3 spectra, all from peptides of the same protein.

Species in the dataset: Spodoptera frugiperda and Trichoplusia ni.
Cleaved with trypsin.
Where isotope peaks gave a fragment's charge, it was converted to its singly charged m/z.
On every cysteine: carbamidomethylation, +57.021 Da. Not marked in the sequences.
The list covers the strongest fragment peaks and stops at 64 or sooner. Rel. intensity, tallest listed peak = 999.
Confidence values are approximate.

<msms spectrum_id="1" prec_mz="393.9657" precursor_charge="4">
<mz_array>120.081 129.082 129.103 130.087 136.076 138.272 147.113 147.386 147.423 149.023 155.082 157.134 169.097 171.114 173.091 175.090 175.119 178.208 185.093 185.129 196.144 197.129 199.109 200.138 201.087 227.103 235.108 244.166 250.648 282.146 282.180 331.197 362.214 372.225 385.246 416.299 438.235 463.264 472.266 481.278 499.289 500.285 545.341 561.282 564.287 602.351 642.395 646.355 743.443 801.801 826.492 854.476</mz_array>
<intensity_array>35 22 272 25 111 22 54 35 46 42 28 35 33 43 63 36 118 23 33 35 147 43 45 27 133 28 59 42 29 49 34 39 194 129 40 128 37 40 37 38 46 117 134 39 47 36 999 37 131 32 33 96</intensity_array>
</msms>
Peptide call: AKPTTMAETPELKR
Certainty: very high
Assignments:
int. PT-28	171.11
int. AE-28	173.09
y1	175.12
int. PT	199.11
b2	200.14
int. AE	201.09
int. PE	227.10
y6^2+	372.23
y3	416.30
y8-18^2+	463.26
y8^2+	472.27
b5-18	481.28
b5	499.29
y4	545.34
y5	642.40
y6	743.44
y7-18	854.48

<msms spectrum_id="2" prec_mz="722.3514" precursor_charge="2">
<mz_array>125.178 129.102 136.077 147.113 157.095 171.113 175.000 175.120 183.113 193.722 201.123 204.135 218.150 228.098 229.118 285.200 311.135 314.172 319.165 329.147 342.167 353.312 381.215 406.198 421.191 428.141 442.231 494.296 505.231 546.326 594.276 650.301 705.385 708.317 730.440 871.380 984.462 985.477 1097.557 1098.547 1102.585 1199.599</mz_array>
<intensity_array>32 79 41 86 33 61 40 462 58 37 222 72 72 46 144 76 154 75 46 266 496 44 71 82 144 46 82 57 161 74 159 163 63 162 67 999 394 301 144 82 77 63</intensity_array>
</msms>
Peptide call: GSTTLIYNSTSDGK
Certainty: very high
Assignments:
y1-18	129.10
immonium Y	136.08
y1	147.11
y2	204.14
b3-18	228.10
y3	319.17
b4-18	329.15
y4	406.20
b5-18	442.23
y6	594.28
y7	708.32
y8	871.38
y9	984.46
y10	1097.56

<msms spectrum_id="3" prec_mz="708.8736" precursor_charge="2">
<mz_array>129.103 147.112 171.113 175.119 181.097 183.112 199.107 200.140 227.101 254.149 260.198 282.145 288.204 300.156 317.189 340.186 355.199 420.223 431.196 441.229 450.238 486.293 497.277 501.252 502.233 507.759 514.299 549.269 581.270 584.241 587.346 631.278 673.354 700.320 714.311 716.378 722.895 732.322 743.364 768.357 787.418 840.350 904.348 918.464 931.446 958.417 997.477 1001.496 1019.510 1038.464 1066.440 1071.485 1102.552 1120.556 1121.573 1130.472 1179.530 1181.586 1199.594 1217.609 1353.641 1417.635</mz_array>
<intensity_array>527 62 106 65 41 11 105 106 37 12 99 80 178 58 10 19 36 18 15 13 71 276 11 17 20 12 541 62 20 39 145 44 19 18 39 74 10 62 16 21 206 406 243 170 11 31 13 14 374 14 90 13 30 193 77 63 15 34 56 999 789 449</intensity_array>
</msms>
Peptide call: AKPTTMAETPELK
Certainty: very high
Assignments:
y1-18	129.10
y1	147.11
b2-17	183.11
b2	200.14
y2	260.20
int. PTT-18	282.15
int. PTT	300.16
int. PEL	340.19
int. PTTM	431.20
y4	486.29
y9-18^2+	501.25
int. PTTMA	502.23
y5	587.35
int. PTTMAE	631.28
y12^2+	673.35
y6	716.38
y7	787.42
y8	918.46
b9	931.45
y9-18	1001.50
y9	1019.51
y10-18	1102.55
y10	1120.56
y11-18	1199.59
y11	1217.61

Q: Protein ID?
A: LIM and SH3 domain protein Lasp (LOC113500321, A0A7E5W8R7, Trichoplusia ni).

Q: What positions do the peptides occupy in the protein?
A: AKPTTMAETPELK (82-94), AKPTTMAETPELKR (82-95), GSTTLIYNSTSDGK (313-326).

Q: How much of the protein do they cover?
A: Coverage = 28/428 residues = 7%.